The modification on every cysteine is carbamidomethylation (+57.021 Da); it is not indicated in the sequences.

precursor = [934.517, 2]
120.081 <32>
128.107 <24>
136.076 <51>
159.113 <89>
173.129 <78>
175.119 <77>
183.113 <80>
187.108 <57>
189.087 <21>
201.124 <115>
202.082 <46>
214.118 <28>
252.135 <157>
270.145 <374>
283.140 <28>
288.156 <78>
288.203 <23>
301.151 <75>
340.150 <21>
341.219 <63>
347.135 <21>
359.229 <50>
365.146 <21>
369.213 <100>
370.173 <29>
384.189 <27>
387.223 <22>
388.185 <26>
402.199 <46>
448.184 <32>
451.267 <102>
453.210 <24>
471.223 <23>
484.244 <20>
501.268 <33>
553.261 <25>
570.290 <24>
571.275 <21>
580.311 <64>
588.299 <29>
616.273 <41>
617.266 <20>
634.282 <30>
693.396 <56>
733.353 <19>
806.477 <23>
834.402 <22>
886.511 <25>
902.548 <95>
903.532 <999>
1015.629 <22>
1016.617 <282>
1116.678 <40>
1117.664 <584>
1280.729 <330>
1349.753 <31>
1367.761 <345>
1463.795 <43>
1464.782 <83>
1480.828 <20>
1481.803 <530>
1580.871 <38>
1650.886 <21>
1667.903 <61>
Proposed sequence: VTSVNSYTLPILQ(+0.98)YIR - very high
Calculated mass: 1867.0091 Da | Matched intensity: 88% | Bonds covered: 14 of 15 | Neutral mass: 1867.019 Da | Order taken from the database: V1-T2
Fragment annotation:
- y7, 903.53
- y9, 1117.66
- y12, 1481.80
- b3-H2O, 270.15
- y11, 1367.76
- y10, 1280.73
- y8, 1016.62
- b2, 201.12
- y3, 451.27
- b4-H2O, 369.21
- int. SV-CO, 159.11
- y12-NH3, 1464.78
- b2-H2O, 183.11
- a2, 173.13
- b3, 288.16
- y1, 175.12
- int. SVN, 301.15
- y4, 580.31
- y14, 1667.90
- int. SV, 187.11
- y5, 693.40
- imm. Y, 136.08
- a4, 359.23
- int. TSVN, 402.20
- int. NS, 202.08
- y12-H2O, 1463.80
- y13, 1580.87
- b5, 501.27
- y11-H2O, 1349.75
- b6, 588.30
- int. VN, 214.12
- int. SVN-H2O, 283.14
- int. SVNS, 388.19
- y7-NH3, 886.51
- b6-H2O, 570.29
- y6, 806.48
- y2, 288.20
- b8-H2O, 834.40
- b4, 387.22
- y14-NH3, 1650.89
- int. NSY-H2O, 347.14
- b6-NH3, 571.28
- int. NSY, 365.15
- int. TS, 189.09
- b5-NH3, 484.24
- b7-H2O, 733.35

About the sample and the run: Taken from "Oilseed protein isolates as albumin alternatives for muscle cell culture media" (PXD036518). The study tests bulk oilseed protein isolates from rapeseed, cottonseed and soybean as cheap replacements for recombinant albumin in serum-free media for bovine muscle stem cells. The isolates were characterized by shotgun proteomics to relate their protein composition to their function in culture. The sample: organism: Brassica napus; material: rapeseed protein isolate; extract: alkaline extraction, acid precipitation, soluble at pH 7.2, ultrafiltration 3 kDa. Digestion protease: trypsin. The measurements used Orbitrap Exploris 480 as the mass spectrometer and HCD for fragmentation.